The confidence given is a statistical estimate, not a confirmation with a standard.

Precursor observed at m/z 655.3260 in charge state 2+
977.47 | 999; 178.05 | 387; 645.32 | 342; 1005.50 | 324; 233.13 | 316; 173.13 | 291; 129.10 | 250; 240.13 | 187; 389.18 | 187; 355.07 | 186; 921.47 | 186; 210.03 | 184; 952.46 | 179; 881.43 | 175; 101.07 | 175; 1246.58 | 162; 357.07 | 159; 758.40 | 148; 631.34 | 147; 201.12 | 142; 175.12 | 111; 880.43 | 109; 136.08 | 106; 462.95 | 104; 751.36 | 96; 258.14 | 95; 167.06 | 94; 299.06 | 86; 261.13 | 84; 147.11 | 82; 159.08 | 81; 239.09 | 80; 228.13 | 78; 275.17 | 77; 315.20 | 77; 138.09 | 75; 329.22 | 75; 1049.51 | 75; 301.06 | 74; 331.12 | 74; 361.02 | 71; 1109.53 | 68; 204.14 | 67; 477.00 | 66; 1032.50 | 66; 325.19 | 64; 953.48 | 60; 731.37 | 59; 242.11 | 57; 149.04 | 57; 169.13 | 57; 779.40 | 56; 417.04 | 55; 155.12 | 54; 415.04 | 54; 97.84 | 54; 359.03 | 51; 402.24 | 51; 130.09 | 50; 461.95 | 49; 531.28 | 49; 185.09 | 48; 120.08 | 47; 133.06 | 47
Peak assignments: 147.11 [y1]; 315.20 [y3]; 402.24 [y4]; 645.32 [y6]; 758.40 [y7]; 921.47 [y8]; 1049.51 [y9]; 261.13 [b2]; 389.18 [b3]; 129.10 [y1-H2O]; 130.09 [y1-NH3]; 201.12 [y2-NH3]; 1032.50 [y9-NH3]; 325.19 [b3-CH4SO]; 233.13 [a2]; 331.12 [int. GE(cam)S]; 101.07 [immonium Q]; 136.08 [immonium Y]
Best candidate: M(ox)LQYIGE(cam)SPAK
Confidence in the match: 70%
Measured neutral mass: 1308.637 Da

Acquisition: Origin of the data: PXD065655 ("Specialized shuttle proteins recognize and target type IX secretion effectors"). Source species: Flavobacterium johnsoniae. Conditions of this sample: strain: CJ1827 (streptomycin-resistant derivative of ATCC 17061); material: cell lysate; medium: Casitone Yeast Extract (CYE); extract: anti-GFP co-immunoprecipitation after DSSO cross-linking. Proteins were subjected to digestion with trypsin. Instrument | Q Exactive Plus. Multiply charged fragments may be listed at their singly charged m/z, since the data were charge-deconvoluted.